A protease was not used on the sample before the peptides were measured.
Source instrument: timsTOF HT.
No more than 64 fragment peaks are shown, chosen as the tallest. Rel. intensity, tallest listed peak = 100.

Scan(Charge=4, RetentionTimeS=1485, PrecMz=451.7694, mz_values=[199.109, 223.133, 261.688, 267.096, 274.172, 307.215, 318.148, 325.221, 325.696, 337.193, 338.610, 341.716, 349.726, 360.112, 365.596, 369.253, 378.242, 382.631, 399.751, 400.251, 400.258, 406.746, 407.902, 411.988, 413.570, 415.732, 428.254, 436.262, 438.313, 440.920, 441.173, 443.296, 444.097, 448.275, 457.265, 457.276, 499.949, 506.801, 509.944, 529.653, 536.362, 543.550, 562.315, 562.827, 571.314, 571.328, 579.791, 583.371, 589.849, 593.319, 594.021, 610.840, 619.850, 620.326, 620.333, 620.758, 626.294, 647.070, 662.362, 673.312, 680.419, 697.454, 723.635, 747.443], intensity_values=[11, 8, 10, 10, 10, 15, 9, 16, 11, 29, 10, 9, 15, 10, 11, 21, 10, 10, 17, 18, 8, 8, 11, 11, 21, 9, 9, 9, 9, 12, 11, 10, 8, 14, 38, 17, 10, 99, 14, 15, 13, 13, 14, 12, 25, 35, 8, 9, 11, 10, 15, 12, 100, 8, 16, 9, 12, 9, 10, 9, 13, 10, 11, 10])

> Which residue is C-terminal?
It is arginine (R).

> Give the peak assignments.
697.454 y6; 399.751 y7(2+); 457.265 y8(2+); 506.801 y9(2+); 571.314 y10(2+); 619.850 y11(2+); 413.570 y11(3+); 325.221 b3; 438.313 b4; 583.371 y5-NH3; 680.419 y6-NH3; 562.315 y10-H2O(2+); 610.840 y11-H2O(2+); 307.215 b3-H2O

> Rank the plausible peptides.
PKVIQPEVDTPLGRVR
Confidence in the match: 99%

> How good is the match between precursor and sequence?
m/z (calc) = 451.7664; error = +6.5 ppm.

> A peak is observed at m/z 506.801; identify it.
m/z 506.801 represents y9(2+), namely the last 9 residues (VDTPLGRVR), charge 2+.

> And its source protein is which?
Carboxylesterase 3B (Ces3b, Q8VCU1), residues 32 to 47.